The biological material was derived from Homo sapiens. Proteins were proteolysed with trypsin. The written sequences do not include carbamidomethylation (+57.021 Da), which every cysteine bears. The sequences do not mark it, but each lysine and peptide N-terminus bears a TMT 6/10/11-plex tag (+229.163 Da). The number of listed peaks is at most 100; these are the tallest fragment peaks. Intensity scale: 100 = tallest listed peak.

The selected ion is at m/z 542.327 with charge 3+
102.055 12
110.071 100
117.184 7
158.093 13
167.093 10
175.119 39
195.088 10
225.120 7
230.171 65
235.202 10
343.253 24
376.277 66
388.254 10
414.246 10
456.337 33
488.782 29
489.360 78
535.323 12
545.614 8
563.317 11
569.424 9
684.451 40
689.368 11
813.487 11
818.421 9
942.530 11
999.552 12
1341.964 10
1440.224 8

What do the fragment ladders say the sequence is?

Precursor m/z = 542.327, charge = 3+, neutral mass = 1623.959 Da.

We read the b series from the N-terminus, starting from a proton (1.007):
b1 343.253: +342.246 = L/I with the terminal +229.16
b2 456.337: +113.084 = L/I
b3 569.424: +113.087 = L/I
b4 684.451: +115.027 = D
b5 813.487: +129.036 = E
b6 942.530: +129.043 = E
b7 999.552: +57.022 = G
Subtracting water and the last b ion from MH+: 607.40 = unidentified residues

What the steps support is LLLDEEG[gap 607.40]; they leave the rest open. Leu and Ile weigh the same, so both are written L.

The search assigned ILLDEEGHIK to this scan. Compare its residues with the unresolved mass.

607.40 = HIK[TMT6plex] (calculated 607.401)
Whole peptide: calculated 1623.960 Da, measured 1623.959.

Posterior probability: 99%
Fragment matches: 102.055 (imm. E), 110.071 (imm. H), 167.093 (internal GH-CO), 195.088 (internal GH), 230.171 (intact tag), 343.253 (b1), 376.277 (y1), 456.337 (b2), 489.360 (y2), 569.424 (b3), 684.451 (b4), 813.487 (b5), 942.530 (b6), 999.552 (b7)